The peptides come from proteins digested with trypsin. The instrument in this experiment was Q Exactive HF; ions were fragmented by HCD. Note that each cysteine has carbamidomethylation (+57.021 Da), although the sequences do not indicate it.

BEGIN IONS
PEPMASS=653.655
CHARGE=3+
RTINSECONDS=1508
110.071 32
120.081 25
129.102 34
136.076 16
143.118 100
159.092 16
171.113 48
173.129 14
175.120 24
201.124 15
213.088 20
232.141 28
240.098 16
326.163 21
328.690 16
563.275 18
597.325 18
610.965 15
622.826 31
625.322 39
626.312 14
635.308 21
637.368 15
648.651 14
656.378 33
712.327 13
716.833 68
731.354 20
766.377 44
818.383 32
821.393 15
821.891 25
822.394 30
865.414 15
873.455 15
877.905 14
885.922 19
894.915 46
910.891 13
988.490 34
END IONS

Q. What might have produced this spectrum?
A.
  AVEQVYGSHGLSGPECLR - 90%

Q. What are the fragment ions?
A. 143.118 is a2 | 716.833 is y13^2 | 171.113 is b2 | 894.915 is y16^2 | 766.377 is y14^2 | 988.490 is y9 | 818.383 is y7 | 110.071 is immonium H | 822.394 is y15-NH3^2+i | 821.891 is y15-NH3^2 | 175.120 is y1 | 635.308 is y12^2 | 731.354 is y6 | 885.922 is y16-H2O^2 | 563.275 is y10^2 | 136.076 is immonium Y | 821.393 is y15-H2O^2 | 201.124 is int(LS) | 173.129 is int(LS-CO)

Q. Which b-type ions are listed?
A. b2.

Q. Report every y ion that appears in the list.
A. y1, y6, y7, y9, y10, y12, y13, y14 and y16.

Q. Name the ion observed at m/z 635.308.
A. m/z 635.308 represents y12^2, namely the last 12 residues (GSHGLSGPECLR), charge 2+.